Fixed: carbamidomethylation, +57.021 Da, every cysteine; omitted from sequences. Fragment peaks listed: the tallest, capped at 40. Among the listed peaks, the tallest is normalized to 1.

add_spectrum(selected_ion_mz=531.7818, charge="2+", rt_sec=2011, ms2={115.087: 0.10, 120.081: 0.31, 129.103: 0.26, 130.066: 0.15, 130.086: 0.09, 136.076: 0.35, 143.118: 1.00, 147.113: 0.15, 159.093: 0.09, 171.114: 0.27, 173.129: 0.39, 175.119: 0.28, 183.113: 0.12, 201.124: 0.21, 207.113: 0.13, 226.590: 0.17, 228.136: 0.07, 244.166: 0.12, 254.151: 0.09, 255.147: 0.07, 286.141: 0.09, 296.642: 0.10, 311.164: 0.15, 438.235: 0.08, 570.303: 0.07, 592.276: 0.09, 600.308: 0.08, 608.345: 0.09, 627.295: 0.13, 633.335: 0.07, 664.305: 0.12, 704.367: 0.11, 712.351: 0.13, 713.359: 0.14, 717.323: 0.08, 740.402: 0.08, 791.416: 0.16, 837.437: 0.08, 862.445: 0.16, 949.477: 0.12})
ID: LSASAVDFPR (prob. 99%)
Modified residues: none | Formula: C47H75N13O15 | Precursor error: -1.4 ppm | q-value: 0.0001 | Observed mass: 1061.549 Da | Residues the ladder does not order: V6-P9
Ions assigned:
ion	m/z
y1 +R	175.119
y5	633.335
y6 +A	704.367
y7 +S	791.416
y8 +A	862.445
y9 +S	949.477
b2 +LS	201.124
y2-NH3	255.147
b2-H2O	183.113
b3-H2O	254.151
a2	173.129
a3	244.166
int(AVD)	286.141
F immonium	120.081

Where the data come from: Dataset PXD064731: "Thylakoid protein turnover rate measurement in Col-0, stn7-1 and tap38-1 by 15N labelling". The sample was taken from Arabidopsis thaliana. Conditions of this sample: strain: Col-0; genotype: wild type; treatment: 15N metabolic labelling. The digestion used trypsin. Run on Orbitrap Exploris 240, fragmented with HCD.